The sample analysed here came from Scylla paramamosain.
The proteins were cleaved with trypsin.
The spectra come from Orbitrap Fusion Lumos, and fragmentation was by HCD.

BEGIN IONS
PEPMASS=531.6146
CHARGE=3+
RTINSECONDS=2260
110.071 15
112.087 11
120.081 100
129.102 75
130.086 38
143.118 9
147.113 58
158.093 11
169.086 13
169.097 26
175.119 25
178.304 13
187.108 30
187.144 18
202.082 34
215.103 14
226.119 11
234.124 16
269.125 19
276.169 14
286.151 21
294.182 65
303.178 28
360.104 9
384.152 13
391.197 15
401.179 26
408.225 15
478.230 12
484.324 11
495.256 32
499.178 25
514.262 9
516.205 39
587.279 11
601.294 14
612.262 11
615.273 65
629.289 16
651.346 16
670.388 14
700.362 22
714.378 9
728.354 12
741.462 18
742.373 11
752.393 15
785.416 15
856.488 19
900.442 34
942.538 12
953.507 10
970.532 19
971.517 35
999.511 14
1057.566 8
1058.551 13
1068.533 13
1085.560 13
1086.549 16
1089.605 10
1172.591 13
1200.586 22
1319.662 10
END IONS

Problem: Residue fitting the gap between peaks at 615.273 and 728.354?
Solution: It works out to 113.081, which fits leucine or isoleucine (L/I) (residue mass 113.084).

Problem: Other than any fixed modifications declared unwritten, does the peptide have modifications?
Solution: None.

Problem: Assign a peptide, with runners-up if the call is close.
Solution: VDDERIITGVSNFK
Certainty: very high, 99%
Not ruled out: none

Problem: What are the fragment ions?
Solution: 147.11 -> y1; 294.18 -> y2; 408.23 -> y3; 495.26 -> y4; 651.35 -> y6; 752.39 -> y7; 215.10 -> b2; 615.27 -> b5; 728.35 -> b6; 999.51 -> b9; 129.10 -> y1-H2O; 130.09 -> y1-NH3; 276.17 -> y2-H2O; 391.20 -> y3-NH3; 478.23 -> y4-NH3; 187.11 -> a2; 587.28 -> a5; 700.36 -> a6; 971.52 -> a9; 360.10 -> internal DDE; 401.18 -> internal DER; 484.32 -> internal RIIT; 514.26 -> internal DERI; 516.21 -> internal DDER; 112.09 -> imm(R-NH3); 120.08 -> imm(F)

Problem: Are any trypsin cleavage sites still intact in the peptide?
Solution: 1 missed: after R5.

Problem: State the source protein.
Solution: Tyrosinase copper-binding domain-containing protein (O3P69_015398, A0AAW0T4D3), residues 651 to 664; the same sequence is also encoded elsewhere (other genes: 2).